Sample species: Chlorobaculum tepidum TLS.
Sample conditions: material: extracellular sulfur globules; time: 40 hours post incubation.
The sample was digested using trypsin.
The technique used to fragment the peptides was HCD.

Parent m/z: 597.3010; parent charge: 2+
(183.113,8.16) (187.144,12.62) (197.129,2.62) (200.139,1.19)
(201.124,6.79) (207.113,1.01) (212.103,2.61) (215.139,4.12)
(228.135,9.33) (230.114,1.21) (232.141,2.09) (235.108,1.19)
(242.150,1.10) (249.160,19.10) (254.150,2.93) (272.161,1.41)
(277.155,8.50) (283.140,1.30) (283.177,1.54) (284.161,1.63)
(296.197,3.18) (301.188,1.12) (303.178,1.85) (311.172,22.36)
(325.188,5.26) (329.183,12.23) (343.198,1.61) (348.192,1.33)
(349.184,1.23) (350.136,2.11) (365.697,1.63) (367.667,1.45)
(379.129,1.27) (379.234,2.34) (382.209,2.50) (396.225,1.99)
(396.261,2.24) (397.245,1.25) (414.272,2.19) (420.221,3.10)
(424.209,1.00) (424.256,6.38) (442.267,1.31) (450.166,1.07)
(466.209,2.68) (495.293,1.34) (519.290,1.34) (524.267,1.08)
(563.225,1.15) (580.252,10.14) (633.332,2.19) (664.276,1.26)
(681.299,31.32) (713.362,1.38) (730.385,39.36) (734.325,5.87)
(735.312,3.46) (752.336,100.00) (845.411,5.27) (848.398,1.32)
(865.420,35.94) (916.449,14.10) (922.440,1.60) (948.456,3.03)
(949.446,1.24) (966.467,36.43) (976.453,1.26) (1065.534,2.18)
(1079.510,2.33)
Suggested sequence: GAVTIATNM[+31.9898]AGR (highly likely)
Modified residues: dioxidation on M9
Calculated mass: 1192.5870 Da
Precursor error: +0.4 ppm
Bond coverage: 9 of 11
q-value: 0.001
Source protein: Protein translocase subunit SecA (secA, Q8KD18)
Protein positions: 648-659
Observed mass: 1192.587 Da
Stretches of unproven order: G1-A2, G11-R12
Ion assignments: VT-H2O internal = 183.11, TI-CO internal = 187.14, TI-H2O internal = 197.13, a3 = 200.14, VT internal = 201.12, TI internal = 215.14, b3 = 228.14, y2 = 232.14, AVT-H2O internal = 254.15, AVT internal = 272.16, a4 = 301.19, y3 = 303.18, b4-H2O = 311.17, b4 = 329.18, y7-H2O^2 = 367.67, TNM[+31.9898] internal = 379.13, a5 = 414.27, y8-H2O^2 = 424.21, b5-H2O = 424.26, b5 = 442.27, ATNM[+31.9898] internal = 450.17, y4 = 466.21, b6-H2O = 495.29, y10-H2O^2 = 524.27, y5-NH3 = 563.23, y5 = 580.25, y6-NH3 = 664.28, y6 = 681.30, y7-H2O = 734.33, y7-NH3 = 735.31, y7 = 752.34, y8-NH3 = 848.40, y8 = 865.42, y9-H2O = 948.46, y9-NH3 = 949.45, y9 = 966.47, y10 = 1065.53